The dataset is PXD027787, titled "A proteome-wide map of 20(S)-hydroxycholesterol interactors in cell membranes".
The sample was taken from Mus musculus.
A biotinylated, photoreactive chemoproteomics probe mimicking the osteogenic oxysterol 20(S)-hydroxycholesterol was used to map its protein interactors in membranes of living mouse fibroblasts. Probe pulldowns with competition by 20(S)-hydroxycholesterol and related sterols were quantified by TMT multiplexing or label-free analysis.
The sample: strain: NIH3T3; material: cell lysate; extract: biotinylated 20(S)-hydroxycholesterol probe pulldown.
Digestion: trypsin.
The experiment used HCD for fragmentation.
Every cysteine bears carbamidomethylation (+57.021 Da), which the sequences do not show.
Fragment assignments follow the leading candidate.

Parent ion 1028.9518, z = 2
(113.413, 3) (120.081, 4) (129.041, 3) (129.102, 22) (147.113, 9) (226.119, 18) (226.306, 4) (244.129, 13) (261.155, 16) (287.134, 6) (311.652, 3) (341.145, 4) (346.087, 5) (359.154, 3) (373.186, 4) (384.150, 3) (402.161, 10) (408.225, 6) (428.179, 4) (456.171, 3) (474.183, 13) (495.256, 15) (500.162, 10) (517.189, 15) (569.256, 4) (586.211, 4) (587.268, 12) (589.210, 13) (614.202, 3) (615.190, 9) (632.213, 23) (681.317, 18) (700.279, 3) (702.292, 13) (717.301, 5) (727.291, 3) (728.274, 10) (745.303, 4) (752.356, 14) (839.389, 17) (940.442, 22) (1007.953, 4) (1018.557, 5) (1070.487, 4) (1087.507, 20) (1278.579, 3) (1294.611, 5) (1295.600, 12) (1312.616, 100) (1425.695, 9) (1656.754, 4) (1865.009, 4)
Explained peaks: 147.113 y1, 261.155 y2, 408.225 y3, 495.256 y4, 681.317 y6, 752.356 y7, 839.389 y8, 940.442 y9, 1087.507 y10, 1312.616 y12, 1425.695 y13, 287.134 b2, 402.161 b3, 517.189 b4, 632.213 b5, 745.303 b6, 129.102 y1-H2O, 244.129 y2-NH3, 1070.487 y10-NH3, 1294.611 y12-H2O, 1295.600 y12-NH3, 384.150 b3-H2O, 500.162 b4-NH3, 614.202 b5-H2O, 615.190 b5-NH3, 727.291 b6-H2O, 728.274 b6-NH3, 717.301 a6, 226.119 int PQ, 346.087 int DDD, 359.154 int KDD, 373.186 int PQF, 474.183 int KDDD, 120.081 imm(F)
First choice: (carb)-DKDDDLPQFTSAGESFNK 85%
Theoretical neutral mass: 2055.9021 Da | Precursor error: -6.4 ppm | Cleavages seen: 14 of 17 | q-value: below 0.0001 | Protein: Cytosol aminopeptidase (Lap3, Q9CPY7) | Neutral mass: 2055.889 Da